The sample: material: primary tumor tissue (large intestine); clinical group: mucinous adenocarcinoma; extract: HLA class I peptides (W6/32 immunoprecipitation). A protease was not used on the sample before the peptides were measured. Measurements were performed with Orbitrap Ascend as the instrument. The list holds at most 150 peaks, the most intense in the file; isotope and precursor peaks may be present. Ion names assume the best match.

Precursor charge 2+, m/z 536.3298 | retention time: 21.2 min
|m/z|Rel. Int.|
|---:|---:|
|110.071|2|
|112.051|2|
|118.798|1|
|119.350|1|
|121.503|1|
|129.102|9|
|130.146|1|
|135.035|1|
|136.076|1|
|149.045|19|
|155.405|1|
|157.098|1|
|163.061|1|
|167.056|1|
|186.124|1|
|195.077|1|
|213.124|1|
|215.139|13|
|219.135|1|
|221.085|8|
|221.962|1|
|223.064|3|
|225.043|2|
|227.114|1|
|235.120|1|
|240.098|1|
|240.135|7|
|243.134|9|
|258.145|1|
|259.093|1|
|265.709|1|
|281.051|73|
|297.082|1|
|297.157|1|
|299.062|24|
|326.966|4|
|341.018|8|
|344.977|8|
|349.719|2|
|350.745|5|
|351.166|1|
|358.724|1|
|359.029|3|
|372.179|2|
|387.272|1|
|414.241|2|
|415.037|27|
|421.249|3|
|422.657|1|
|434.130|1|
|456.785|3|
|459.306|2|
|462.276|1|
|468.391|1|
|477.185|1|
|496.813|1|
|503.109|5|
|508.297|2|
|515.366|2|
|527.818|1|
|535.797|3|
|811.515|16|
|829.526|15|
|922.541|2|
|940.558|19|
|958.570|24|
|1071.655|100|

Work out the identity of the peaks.
y3 +RVI at 387.272, y4 +K at 515.366, y6²⁺ +KG at 350.745, y7 +E at 829.526, y8 +E at 958.570, b2 +LE at 243.134, b3 +E at 372.179, b7²⁺ at 421.249, b8 +V at 940.558, y7-H2O at 811.515, b8-H2O at 922.541, a2 at 215.139, precursor-NH3²⁺ at 527.818, precursor at 1071.655

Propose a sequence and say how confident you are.
LEEKGKRVI
Confidence: 99%

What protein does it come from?
Adiponectin receptor protein 1 (ADIPOR1, Q96A54), residues 34 to 42.